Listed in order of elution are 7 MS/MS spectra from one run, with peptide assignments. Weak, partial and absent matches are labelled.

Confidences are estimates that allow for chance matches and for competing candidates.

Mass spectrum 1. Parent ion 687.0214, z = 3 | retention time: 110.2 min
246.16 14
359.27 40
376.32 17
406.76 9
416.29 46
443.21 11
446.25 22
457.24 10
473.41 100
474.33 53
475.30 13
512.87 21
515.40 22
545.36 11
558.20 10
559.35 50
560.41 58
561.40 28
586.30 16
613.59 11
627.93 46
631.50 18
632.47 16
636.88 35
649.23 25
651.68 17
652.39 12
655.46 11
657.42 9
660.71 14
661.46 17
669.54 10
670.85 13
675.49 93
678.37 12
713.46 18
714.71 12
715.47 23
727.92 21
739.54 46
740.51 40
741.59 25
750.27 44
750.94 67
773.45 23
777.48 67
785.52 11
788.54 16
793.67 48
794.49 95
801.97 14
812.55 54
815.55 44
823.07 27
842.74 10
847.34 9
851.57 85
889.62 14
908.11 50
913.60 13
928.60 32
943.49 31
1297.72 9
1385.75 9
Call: [TMT6plex]-ELGPLPDDDDMASPK[TMT6plex] picked at isotope +1 [99%]
Explained intensity: 25%; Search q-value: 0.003; From protein: Protein polybromo-1 (PBRM1, Q86U86); Residues: 624-638; Order not shown by the fragments: L2-L5, P6-D10
Matched peaks:
246.16 14 unassigned
359.27 40 b1
376.32 17 y1
406.76 9 unassigned
416.29 46 unassigned
443.21 11 unassigned
446.25 22 unassigned
457.24 10 unassigned
473.41 100 y2
474.33 53 unassigned
475.30 13 unassigned
512.87 21 unassigned
515.40 22 unassigned
545.36 11 y8-H2O²⁺
558.20 10 unassigned
559.35 50 unassigned
560.41 58 y3
561.40 28 y3 isotope
586.30 16 unassigned
613.59 11 unassigned
627.93 46 unassigned
631.50 18 y4
632.47 16 unassigned
636.88 35 unassigned
649.23 25 b10²⁺
651.68 17 unassigned
652.39 12 unassigned
655.46 11 unassigned
657.42 9 unassigned
660.71 14 y10²⁺
661.46 17 unassigned
669.54 10 unassigned
670.85 13 unassigned
675.49 93 unassigned
678.37 12 unassigned
713.46 18 unassigned
714.71 12 b11²⁺
715.47 23 unassigned
727.92 21 unassigned
739.54 46 b5
740.51 40 unassigned
741.59 25 unassigned
750.27 44 b12²⁺
750.94 67 unassigned
773.45 23 unassigned
777.48 67 unassigned
785.52 11 unassigned
788.54 16 unassigned
793.67 48 b13²⁺
794.49 95 unassigned
801.97 14 unassigned
812.55 54 unassigned
815.55 44 unassigned
823.07 27 unassigned
842.74 10 unassigned
847.34 9 unassigned
851.57 85 unassigned
889.62 14 unassigned
908.11 50 unassigned
913.60 13 unassigned
928.60 32 unassigned
943.49 31 unassigned
1297.72 9 unassigned
1385.75 9 unassigned

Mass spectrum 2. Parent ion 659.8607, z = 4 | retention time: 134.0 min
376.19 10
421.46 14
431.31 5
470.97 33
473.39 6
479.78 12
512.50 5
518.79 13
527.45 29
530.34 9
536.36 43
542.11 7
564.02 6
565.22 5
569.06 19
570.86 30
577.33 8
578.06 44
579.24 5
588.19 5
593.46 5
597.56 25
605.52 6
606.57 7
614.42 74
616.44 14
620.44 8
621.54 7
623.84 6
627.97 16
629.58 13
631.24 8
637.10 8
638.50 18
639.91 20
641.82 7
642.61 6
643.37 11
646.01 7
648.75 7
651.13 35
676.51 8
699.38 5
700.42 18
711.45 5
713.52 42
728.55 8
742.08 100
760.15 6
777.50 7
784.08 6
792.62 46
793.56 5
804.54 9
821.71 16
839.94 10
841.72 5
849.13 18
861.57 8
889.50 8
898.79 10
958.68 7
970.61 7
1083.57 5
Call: K[TMT6plex]GDVVIVLTGWRPGSGFTNTM[Oxidation]R [95%]
Explained intensity: 47%; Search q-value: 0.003; From protein: Pyruvate kinase PKM (PKM, P14618); Residues: 505-526; Order not shown by the fragments: K1-D3, P13-F17, T18-M21
Matched peaks:
376.19 10 unassigned
421.46 14 b6²⁺
431.31 5 unassigned
470.97 33 b7²⁺
473.39 6 unassigned
479.78 12 unassigned
512.50 5 unassigned
518.79 13 unassigned
527.45 29 b8²⁺
530.34 9 b3
536.36 43 unassigned
542.11 7 unassigned
564.02 6 unassigned
565.22 5 unassigned
569.06 19 unassigned
570.86 30 unassigned
577.33 8 unassigned
578.06 44 b9²⁺
579.24 5 unassigned
588.19 5 unassigned
593.46 5 unassigned
597.56 25 unassigned
605.52 6 unassigned
606.57 7 b10²⁺
614.42 74 unassigned
616.44 14 unassigned
620.44 8 y11²⁺
621.54 7 unassigned
623.84 6 unassigned
627.97 16 unassigned
629.58 13 unassigned
631.24 8 unassigned
637.10 8 unassigned
638.50 18 y5
639.91 20 unassigned
641.82 7 unassigned
642.61 6 unassigned
643.37 11 unassigned
646.01 7 unassigned
648.75 7 unassigned
651.13 35 unassigned
676.51 8 unassigned
699.38 5 b11²⁺
700.42 18 a5
711.45 5 b5-NH3
713.52 42 y12²⁺
728.55 8 b5
742.08 100 y13²⁺
760.15 6 unassigned
777.50 7 b12²⁺
784.08 6 unassigned
792.62 46 y14²⁺
793.56 5 unassigned
804.54 9 unassigned
821.71 16 b21³⁺
839.94 10 y15-H2O²⁺
841.72 5 b6
849.13 18 y15²⁺
861.57 8 unassigned
889.50 8 unassigned
898.79 10 y16²⁺
958.68 7 unassigned
970.61 7 unassigned
1083.57 5 y10

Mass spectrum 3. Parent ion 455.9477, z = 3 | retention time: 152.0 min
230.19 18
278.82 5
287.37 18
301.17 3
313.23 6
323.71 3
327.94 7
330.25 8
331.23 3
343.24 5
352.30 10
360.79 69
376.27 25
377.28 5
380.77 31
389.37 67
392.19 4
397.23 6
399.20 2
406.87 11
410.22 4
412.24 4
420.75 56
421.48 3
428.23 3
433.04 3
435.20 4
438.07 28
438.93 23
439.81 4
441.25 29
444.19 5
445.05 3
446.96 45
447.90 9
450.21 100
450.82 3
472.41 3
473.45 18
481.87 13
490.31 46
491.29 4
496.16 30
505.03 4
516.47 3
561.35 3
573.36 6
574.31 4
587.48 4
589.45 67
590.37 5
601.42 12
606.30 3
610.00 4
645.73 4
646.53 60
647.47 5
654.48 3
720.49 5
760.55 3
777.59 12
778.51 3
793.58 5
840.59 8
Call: [TMT6plex]-FLVGFT[Dehydrated]NK[TMT6plex] [85%]
Explained intensity: 55%; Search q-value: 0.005; From protein: Translocon-associated protein subunit alpha (SSR1, P43307); Residues: 103-110; Order not shown by the fragments: F1-V3, T6-N7
Matched peaks:
230.19 18 unassigned
278.82 5 unassigned
287.37 18 y3²⁺
301.17 3 unassigned
313.23 6 unassigned
323.71 3 b4²⁺
327.94 7 unassigned
330.25 8 unassigned
331.23 3 unassigned
343.24 5 unassigned
352.30 10 unassigned
360.79 69 y4²⁺
376.27 25 y1
377.28 5 unassigned
380.77 31 unassigned
389.37 67 y5²⁺
392.19 4 unassigned
397.23 6 b5²⁺
399.20 2 unassigned
406.87 11 unassigned
410.22 4 unassigned
412.24 4 unassigned
420.75 56 unassigned
421.48 3 unassigned
428.23 3 unassigned
433.04 3 unassigned
435.20 4 unassigned
438.07 28 unassigned
438.93 23 unassigned
439.81 4 unassigned
441.25 29 unassigned
444.19 5 unassigned
445.05 3 unassigned
446.96 45 unassigned
447.90 9 unassigned
450.21 100 p-H2O³⁺
450.82 3 unassigned
472.41 3 unassigned
473.45 18 unassigned
481.87 13 unassigned
490.31 46 y2 or b2
491.29 4 unassigned
496.16 30 b7²⁺
505.03 4 unassigned
516.47 3 unassigned
561.35 3 unassigned
573.36 6 y3
574.31 4 unassigned
587.48 4 unassigned
589.45 67 b3
590.37 5 b3 isotope
601.42 12 unassigned
606.30 3 unassigned
610.00 4 unassigned
645.73 4 unassigned
646.53 60 b4
647.47 5 b4 isotope
654.48 3 unassigned
720.49 5 y4
760.55 3 unassigned
777.59 12 y5
778.51 3 y5 isotope
793.58 5 b5
840.59 8 unassigned

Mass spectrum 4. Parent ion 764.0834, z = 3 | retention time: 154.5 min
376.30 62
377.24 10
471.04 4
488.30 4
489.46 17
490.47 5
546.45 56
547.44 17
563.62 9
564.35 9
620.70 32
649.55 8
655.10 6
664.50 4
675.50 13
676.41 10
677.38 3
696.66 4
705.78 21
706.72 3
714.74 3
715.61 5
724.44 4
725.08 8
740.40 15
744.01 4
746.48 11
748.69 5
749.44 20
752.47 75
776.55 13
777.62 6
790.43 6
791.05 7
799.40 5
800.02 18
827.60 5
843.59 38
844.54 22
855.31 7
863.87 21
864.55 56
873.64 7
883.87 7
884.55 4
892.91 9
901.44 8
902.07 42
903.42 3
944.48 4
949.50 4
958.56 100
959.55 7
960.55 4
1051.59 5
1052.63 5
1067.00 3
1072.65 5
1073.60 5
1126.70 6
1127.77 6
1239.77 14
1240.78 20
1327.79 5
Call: [TMT6plex]-IN[Deamidated]GEAQPWLSTSTEGLK[TMT6plex] [90%]
Explained intensity: 35%; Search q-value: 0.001; From protein: Interferon regulatory factor 2-binding protein 2 (IRF2BP2, Q7Z5L9); Residues: 372-388; Order not shown by the fragments: I1-Q6, P7-W8, S10-S12
Matched peaks:
376.30 62 y1
377.24 10 y1 isotope
471.04 4 unassigned
488.30 4 unassigned
489.46 17 y2
490.47 5 y2 isotope
546.45 56 y3
547.44 17 y3 isotope
563.62 9 b8²⁺
564.35 9 unassigned
620.70 32 b9²⁺
649.55 8 unassigned
655.10 6 unassigned
664.50 4 unassigned
675.50 13 y4
676.41 10 unassigned
677.38 3 unassigned
696.66 4 unassigned
705.78 21 unassigned
706.72 3 unassigned
714.74 3 unassigned
715.61 5 unassigned
724.44 4 y11²⁺
725.08 8 unassigned
740.40 15 unassigned
744.01 4 unassigned
746.48 11 unassigned
748.69 5 unassigned
749.44 20 unassigned
752.47 75 unassigned
776.55 13 y5
777.62 6 y5 isotope
790.43 6 unassigned
791.05 7 unassigned
799.40 5 unassigned
800.02 18 unassigned
827.60 5 unassigned
843.59 38 b6
844.54 22 b6 isotope
855.31 7 unassigned
863.87 21 unassigned
864.55 56 unassigned
873.64 7 unassigned
883.87 7 unassigned
884.55 4 unassigned
892.91 9 unassigned
901.44 8 unassigned
902.07 42 unassigned
903.42 3 unassigned
944.48 4 unassigned
949.50 4 unassigned
958.56 100 unassigned
959.55 7 unassigned
960.55 4 unassigned
1051.59 5 y8
1052.63 5 unassigned
1067.00 3 unassigned
1072.65 5 unassigned
1073.60 5 unassigned
1126.70 6 b8
1127.77 6 unassigned
1239.77 14 b9
1240.78 20 unassigned
1327.79 5 unassigned

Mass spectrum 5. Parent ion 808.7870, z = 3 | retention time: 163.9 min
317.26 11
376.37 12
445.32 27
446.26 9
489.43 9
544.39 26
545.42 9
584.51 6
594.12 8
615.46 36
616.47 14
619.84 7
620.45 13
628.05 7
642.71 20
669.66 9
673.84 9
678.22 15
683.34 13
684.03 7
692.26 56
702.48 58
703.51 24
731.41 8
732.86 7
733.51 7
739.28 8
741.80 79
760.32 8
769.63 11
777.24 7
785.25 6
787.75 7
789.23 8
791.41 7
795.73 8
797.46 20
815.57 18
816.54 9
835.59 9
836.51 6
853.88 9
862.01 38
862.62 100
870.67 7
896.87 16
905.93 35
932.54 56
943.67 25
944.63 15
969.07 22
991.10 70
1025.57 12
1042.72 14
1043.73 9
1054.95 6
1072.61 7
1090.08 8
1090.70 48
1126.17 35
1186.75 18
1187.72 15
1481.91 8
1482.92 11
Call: [TMT6plex]-ILQNATSDNPVVQLSAVQAAR [99%]
Explained intensity: 53%; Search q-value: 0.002; From protein: Importin subunit alpha-4 (KPNA3, O00505); Residues: 76-96; Peptide ends: one end was not made by the enzyme; Order not shown by the fragments: I1-Q3, N4-A5, S7-D8, A20-R21
Matched peaks:
317.26 11 y3
376.37 12 unassigned
445.32 27 y4
446.26 9 y4 isotope
489.43 9 unassigned
544.39 26 y5
545.42 9 y5 isotope
584.51 6 b3
594.12 8 b9²⁺
615.46 36 y6
616.47 14 y6 isotope
619.84 7 y12²⁺
620.45 13 unassigned
628.05 7 unassigned
642.71 20 b10²⁺
669.66 9 unassigned
673.84 9 unassigned
678.22 15 unassigned
683.34 13 unassigned
684.03 7 unassigned
692.26 56 b11²⁺
702.48 58 y7
703.51 24 y7 isotope
731.41 8 unassigned
732.86 7 unassigned
733.51 7 unassigned
739.28 8 unassigned
741.80 79 b12²⁺
760.32 8 unassigned
769.63 11 b5
777.24 7 unassigned
785.25 6 unassigned
787.75 7 unassigned
789.23 8 unassigned
791.41 7 unassigned
795.73 8 unassigned
797.46 20 unassigned
815.57 18 y8
816.54 9 y8 isotope
835.59 9 unassigned
836.51 6 unassigned
853.88 9 unassigned
862.01 38 b14²⁺
862.62 100 unassigned
870.67 7 b6
896.87 16 b15-H2O²⁺
905.93 35 b15²⁺
932.54 56 unassigned
943.67 25 y9
944.63 15 y9 isotope
969.07 22 unassigned
991.10 70 unassigned
1025.57 12 unassigned
1042.72 14 y10
1043.73 9 y10 isotope
1054.95 6 b18²⁺
1072.61 7 b8
1090.08 8 b19²⁺
1090.70 48 unassigned
1126.17 35 unassigned
1186.75 18 b9
1187.72 15 b9 isotope
1481.91 8 b12
1482.92 11 unassigned

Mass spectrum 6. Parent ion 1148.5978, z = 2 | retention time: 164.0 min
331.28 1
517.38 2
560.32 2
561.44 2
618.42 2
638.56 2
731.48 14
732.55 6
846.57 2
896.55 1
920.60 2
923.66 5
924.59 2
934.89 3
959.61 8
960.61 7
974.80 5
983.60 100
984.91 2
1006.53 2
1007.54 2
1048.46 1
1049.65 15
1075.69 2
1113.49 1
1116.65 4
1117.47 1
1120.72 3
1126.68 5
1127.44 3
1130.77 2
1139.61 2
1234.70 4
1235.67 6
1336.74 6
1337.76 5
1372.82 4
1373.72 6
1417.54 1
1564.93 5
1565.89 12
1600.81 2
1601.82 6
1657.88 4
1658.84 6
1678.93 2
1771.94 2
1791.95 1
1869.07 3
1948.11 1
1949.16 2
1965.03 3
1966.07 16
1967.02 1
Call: [TMT6plex]-TPPLGPMPN[Deamidated]SDIDLSNLER [50%]; [TMT6plex]-TPPLGPMPNSDIDLSNLER picked at isotope +1 [40%]
From protein: Large ribosomal subunit protein mL38 (MRPL38, Q96DV4); Residues: 29-47
Matched peaks under the best match:
331.28 1 b1
517.38 2 unassigned
560.32 2 unassigned
561.44 2 unassigned
618.42 2 y5
638.56 2 b4
731.48 14 y6
732.55 6 y6 isotope
846.57 2 y7
896.55 1 unassigned
920.60 2 unassigned
923.66 5 b7
924.59 2 b7 isotope
934.89 3 unassigned
959.61 8 y8
960.61 7 unassigned
974.80 5 y18-H2O²⁺
983.60 100 y18²⁺
984.91 2 unassigned
1006.53 2 unassigned
1007.54 2 unassigned
1048.46 1 unassigned
1049.65 15 unassigned
1075.69 2 unassigned
1113.49 1 unassigned
1116.65 4 unassigned
1117.47 1 unassigned
1120.72 3 unassigned
1126.68 5 unassigned
1127.44 3 unassigned
1130.77 2 unassigned
1139.61 2 p-H2O²⁺
1234.70 4 unassigned
1235.67 6 unassigned
1336.74 6 unassigned
1337.76 5 b11
1372.82 4 unassigned
1373.72 6 y12
1417.54 1 unassigned
1564.93 5 unassigned
1565.89 12 b13
1600.81 2 unassigned
1601.82 6 y14
1657.88 4 unassigned
1658.84 6 y15
1678.93 2 b14
1771.94 2 unassigned
1791.95 1 unassigned
1869.07 3 y17
1948.11 1 unassigned
1949.16 2 unassigned
1965.03 3 a17
1966.07 16 y18
1967.02 1 y18 isotope

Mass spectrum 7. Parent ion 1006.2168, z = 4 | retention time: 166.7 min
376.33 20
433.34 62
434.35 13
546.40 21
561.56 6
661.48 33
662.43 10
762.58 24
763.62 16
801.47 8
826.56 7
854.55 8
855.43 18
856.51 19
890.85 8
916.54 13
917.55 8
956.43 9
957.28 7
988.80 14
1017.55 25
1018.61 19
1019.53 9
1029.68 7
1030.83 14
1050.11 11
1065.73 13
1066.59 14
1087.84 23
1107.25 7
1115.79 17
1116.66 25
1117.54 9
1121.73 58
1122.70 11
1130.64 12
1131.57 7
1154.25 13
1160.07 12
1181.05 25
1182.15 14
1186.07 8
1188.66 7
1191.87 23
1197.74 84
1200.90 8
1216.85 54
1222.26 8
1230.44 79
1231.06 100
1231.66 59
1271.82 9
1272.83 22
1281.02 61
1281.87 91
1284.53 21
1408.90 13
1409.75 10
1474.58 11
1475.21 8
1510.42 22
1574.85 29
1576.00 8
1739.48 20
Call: [TMT6plex]-GADHSSAPPADGDDEEMM[Oxidation]ATEVTPSAMAELTDLGK[TMT6plex] picked at isotope +1 [70%]; [TMT6plex]-GADHSSAPPADGDDEEM[Oxidation]MATEVTPSAMAELTDLGK[TMT6plex] picked at isotope +1 [15%]; [TMT6plex]-GADHSSAPPADGDDEEMMATEVTPSAM[Oxidation]AELTDLGK[TMT6plex] picked at isotope +1 [5%]
From protein: Exportin-5 (XPO5, Q9HAV4); Residues: 982-1016
Matched peaks under the best match:
376.33 20 y1
433.34 62 y2
434.35 13 y2 isotope
546.40 21 y3
561.56 6 unassigned
661.48 33 y4
662.43 10 y4 isotope
762.58 24 y5
763.62 16 unassigned
801.47 8 unassigned
826.56 7 b15²⁺
854.55 8 unassigned
855.43 18 b7
856.51 19 unassigned
890.85 8 b16²⁺
916.54 13 unassigned
917.55 8 unassigned
956.43 9 b17²⁺
957.28 7 unassigned
988.80 14 unassigned
1017.55 25 unassigned
1018.61 19 unassigned
1019.53 9 unassigned
1029.68 7 unassigned
1030.83 14 unassigned
1050.11 11 unassigned
1065.73 13 b19²⁺
1066.59 14 unassigned
1087.84 23 unassigned
1107.25 7 b20-H2O²⁺
1115.79 17 unassigned
1116.66 25 unassigned
1117.54 9 unassigned
1121.73 58 unassigned
1122.70 11 unassigned
1130.64 12 unassigned
1131.57 7 unassigned
1154.25 13 unassigned
1160.07 12 unassigned
1181.05 25 unassigned
1182.15 14 unassigned
1186.07 8 y20²⁺
1188.66 7 y9-H2O
1191.87 23 unassigned
1197.74 84 unassigned
1200.90 8 unassigned
1216.85 54 unassigned
1222.26 8 y33³⁺
1230.44 79 b22²⁺
1231.06 100 unassigned
1231.66 59 unassigned
1271.82 9 b23-H2O²⁺
1272.83 22 unassigned
1281.02 61 b23²⁺
1281.87 91 unassigned
1284.53 21 unassigned
1408.90 13 unassigned
1409.75 10 unassigned
1474.58 11 unassigned
1475.21 8 unassigned
1510.42 22 unassigned
1574.85 29 y28-H2O²⁺
1576.00 8 unassigned
1739.48 20 unassigned

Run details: Sample: Homo sapiens. The sample: run type: fraction series; strain: Jurkat; material: cells; health: T-cell acute lymphoblastic leukemia cell line; time: 4 hours; tmt channels: vehicle (DMSO) x3, ALV1 1 µM, ALV2 1 µM; fraction: 18. Protein cleavage by trypsin. Measured on Orbitrap Fusion Lumos (CID). MS2 resolution: low (0.5 m/z tolerance).